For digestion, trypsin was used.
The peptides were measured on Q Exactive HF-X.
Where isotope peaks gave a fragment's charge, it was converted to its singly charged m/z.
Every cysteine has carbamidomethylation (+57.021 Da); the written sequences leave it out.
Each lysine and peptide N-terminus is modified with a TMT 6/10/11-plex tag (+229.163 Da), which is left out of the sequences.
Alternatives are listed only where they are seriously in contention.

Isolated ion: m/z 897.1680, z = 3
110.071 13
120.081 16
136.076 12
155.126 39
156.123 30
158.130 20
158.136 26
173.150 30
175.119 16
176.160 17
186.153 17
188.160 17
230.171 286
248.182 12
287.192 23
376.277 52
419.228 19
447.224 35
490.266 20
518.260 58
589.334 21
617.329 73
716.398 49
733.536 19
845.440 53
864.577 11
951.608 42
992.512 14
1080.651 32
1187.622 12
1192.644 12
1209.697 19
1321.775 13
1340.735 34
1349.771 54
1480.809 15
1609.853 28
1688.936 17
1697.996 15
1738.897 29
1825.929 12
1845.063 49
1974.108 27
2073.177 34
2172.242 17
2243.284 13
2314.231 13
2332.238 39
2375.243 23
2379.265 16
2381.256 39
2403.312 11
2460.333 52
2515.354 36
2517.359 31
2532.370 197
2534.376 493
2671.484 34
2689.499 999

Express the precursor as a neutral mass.
The value is 2688.482 Da, the product of (m/z − 1.00728) and 3.

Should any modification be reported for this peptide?
No modifications to list.

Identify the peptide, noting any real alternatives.
- GCAVVEFKMEESMKK, 99%

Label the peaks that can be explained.
120.08 (immonium F), 230.17 (intact tag), 287.19 (b1), 376.28 (y1), 419.23 (a2), 447.22 (b2), 490.27 (a3), 518.26 (b3), 589.33 (a4), 617.33 (b4), 716.40 (b5), 733.54 (y2), 845.44 (b6), 864.58 (y3), 951.61 (y4), 992.51 (b7), 1080.65 (y5), 1209.70 (y6), 1321.78 (a8), 1340.74 (y7), 1349.77 (b8), 1480.81 (b9), 1609.85 (b10), 1698.00 (y8), 1738.90 (b11), 1825.93 (b12), 1845.06 (y9), 1974.11 (y10), 2073.18 (y11), 2172.24 (y12), 2243.28 (y13), 2314.23 (b14), 2403.31 (y14), 2689.50 (parent)

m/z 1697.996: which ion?
The ion y8 accounts for m/z 1697.996: the last 8 residues (KMEESMKK), charge 1+.

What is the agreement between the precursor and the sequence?
The deviation from the calculated m/z of 897.1681 is -0.1 ppm.